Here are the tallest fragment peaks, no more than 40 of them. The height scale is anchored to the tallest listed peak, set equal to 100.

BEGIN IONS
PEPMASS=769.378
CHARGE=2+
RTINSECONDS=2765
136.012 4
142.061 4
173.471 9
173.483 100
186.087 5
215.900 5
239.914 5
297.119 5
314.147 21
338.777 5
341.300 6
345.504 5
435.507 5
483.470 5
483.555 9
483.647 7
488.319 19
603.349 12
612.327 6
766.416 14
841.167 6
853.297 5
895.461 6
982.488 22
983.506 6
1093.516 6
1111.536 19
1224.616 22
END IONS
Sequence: NAQLESQ[+0.9840]YN[+0.9840]SLLR
Estimated confidence: secure
Not ruled out: none
Calculated monoisotopic mass: 1536.7420 Da; Share of listed intensity explained: 44%; Bond coverage: 8 of 12; Observed mass: 1536.741 Da
Identified fragments:
| m/z | ion |
|---|---|
| 186.087 | b2 |
| 297.119 | b3-NH3 |
| 314.147 | b3 |
| 488.319 | y4 |
| 603.349 | y5 |
| 766.416 | y6 |
| 895.461 | y7 |
| 982.488 | y8 |
| 1093.516 | y9-H2O |
| 1111.536 | y9 |
| 1224.616 | y10 |

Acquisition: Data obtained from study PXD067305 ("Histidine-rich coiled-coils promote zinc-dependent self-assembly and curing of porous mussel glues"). Sample origin: Mytilus edulis. Peptides were produced with trypsin as the protease. Which instrument? Orbitrap Fusion.